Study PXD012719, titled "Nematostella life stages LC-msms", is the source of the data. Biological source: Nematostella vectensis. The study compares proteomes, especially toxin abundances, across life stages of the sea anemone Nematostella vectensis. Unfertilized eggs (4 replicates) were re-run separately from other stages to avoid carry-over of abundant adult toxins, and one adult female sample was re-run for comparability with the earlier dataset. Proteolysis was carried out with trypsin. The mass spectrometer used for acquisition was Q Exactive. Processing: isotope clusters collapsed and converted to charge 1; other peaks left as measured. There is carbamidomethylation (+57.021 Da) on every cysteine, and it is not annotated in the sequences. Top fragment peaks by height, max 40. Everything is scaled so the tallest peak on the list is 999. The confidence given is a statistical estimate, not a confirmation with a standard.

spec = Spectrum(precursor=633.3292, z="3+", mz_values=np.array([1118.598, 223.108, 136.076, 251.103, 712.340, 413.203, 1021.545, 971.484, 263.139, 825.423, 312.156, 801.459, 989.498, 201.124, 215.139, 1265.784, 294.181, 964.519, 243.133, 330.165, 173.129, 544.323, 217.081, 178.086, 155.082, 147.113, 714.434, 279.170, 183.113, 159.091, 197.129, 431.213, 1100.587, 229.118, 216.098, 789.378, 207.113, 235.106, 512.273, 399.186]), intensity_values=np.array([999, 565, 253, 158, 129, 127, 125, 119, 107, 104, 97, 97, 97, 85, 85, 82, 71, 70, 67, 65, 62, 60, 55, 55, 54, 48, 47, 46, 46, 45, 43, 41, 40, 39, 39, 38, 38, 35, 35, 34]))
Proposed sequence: SYTDITVPGYSGIHIFK 99%
Modified residues: none; Elemental formula: C89H132N20O26; Calculated mass: 1896.9622 Da; Error: +1.9 ppm; Backbone bonds with an ion: 9 of 16; Protein match: Anoctamin (NEMVEDRAFT_v1g10892, A7STD6); Position in protein: 66-82; Organism: Nematostella vectensis; Order not fixed by the main ion series: S1-Y2, T3-V7, G12-I13, H14-I15
Peaks accounted for:
m/z 1118.598: y10
m/z 223.108: a2
m/z 136.076: immonium Y
m/z 251.103: b2
m/z 1021.545: y9
m/z 312.156: internal-TDI-H2O
m/z 801.459: y7
m/z 201.124: internal-TV
m/z 215.139: internal-IT
m/z 294.181: y2
m/z 964.519: y8
m/z 330.165: internal-TDI
m/z 173.129: internal-TV-CO
m/z 544.323: y4
m/z 217.081: internal-TD
m/z 155.082: internal-PG
m/z 147.113: y1
m/z 714.434: y6
m/z 183.113: internal-TV-H2O
m/z 197.129: internal-VP
m/z 431.213: internal-TDIT
m/z 1100.587: y10-H2O
m/z 229.118: internal-DI